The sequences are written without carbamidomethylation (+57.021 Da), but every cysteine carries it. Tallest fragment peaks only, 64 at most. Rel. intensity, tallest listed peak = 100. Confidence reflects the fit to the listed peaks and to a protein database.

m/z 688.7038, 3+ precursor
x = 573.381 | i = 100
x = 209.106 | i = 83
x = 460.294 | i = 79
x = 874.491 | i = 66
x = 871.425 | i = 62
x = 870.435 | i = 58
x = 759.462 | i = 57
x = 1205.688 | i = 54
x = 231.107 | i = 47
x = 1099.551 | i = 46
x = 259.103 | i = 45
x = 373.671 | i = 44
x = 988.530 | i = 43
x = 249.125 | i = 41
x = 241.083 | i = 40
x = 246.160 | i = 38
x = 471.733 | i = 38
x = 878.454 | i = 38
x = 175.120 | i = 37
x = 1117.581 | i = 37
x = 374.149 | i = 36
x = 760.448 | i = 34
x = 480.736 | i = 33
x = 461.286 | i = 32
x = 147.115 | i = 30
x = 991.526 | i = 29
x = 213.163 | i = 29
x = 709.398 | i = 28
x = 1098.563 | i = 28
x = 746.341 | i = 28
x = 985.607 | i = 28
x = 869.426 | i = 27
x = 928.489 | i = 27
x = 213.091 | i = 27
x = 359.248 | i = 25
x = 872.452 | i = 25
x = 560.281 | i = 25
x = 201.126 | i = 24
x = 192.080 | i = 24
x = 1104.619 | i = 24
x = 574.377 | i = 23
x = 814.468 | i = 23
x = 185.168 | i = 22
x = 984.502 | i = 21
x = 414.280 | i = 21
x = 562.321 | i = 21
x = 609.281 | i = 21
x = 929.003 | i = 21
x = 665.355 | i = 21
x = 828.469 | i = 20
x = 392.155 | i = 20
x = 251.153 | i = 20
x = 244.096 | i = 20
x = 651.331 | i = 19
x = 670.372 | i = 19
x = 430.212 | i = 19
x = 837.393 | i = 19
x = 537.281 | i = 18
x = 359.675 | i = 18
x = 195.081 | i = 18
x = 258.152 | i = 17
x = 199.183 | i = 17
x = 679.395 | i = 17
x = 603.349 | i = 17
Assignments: 147.115 -> y1, 665.355 -> y5, 878.454 -> y7, 991.526 -> y8, 1104.619 -> y9, 1205.688 -> y10, 603.349 -> y10^2, 928.489 -> y16^2, 209.106 -> b2, 609.281 -> b6, 746.341 -> b7, 373.671 -> b7^2, 430.212 -> b8^2, 480.736 -> b9^2, 537.281 -> b10^2, 988.530 -> y17-NH3^2, 471.733 -> b9-H2O^2
Match: AHIDGDHLTLLNVYHAFK - 0.90
PTMs: none
Intensity explained: 27%
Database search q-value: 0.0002
Protein match: ATP-dependent RNA helicase DHX15 (DHX15, O43143)
Residues: 618-635
Observed mass: 2063.090 Da
Cleavage: one end was not made by the enzyme
Residues whose order the peaks leave open: A1-H2, I3-D6, N12-V13, Y14-F17

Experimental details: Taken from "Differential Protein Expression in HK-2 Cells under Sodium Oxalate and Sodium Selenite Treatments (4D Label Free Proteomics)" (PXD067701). Sample from Homo sapiens. Sample details: strain: HK-2; material: cells; treatment: sodium oxalate. Digest: trypsin. Data were collected with HCD fragmentation on Q Exactive.